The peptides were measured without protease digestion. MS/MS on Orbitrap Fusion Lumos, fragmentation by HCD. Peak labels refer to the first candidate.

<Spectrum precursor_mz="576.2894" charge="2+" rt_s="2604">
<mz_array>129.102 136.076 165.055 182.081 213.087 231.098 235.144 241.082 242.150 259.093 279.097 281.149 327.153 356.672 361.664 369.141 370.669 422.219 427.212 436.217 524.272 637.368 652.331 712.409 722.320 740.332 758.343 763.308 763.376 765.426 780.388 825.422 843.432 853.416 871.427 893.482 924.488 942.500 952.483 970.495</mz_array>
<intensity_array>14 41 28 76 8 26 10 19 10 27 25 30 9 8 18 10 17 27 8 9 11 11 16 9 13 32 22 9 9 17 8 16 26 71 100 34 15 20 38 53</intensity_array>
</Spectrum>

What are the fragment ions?
m/z 182.081: y1
m/z 281.149: y2
m/z 637.368: y5
m/z 765.426: y6
m/z 893.482: y7
m/z 259.093: b2
m/z 758.343: b6
m/z 871.427: b7
m/z 436.217: b7++
m/z 970.495: b8
m/z 241.082: b2-H2O
m/z 369.141: b3-H2O
m/z 327.153: b5-H2O++
m/z 740.332: b6-H2O
m/z 370.669: b6-H2O++
m/z 853.416: b7-H2O
m/z 427.212: b7-H2O++
m/z 952.483: b8-H2O
m/z 231.098: a2
m/z 843.432: a7
m/z 942.500: a8
m/z 136.076: Imm-Y

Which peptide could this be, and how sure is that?
  EEQQRSLVY - 0.99

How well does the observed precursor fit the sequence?
With a calculated m/z of 576.2882, the error comes to +2.1 ppm.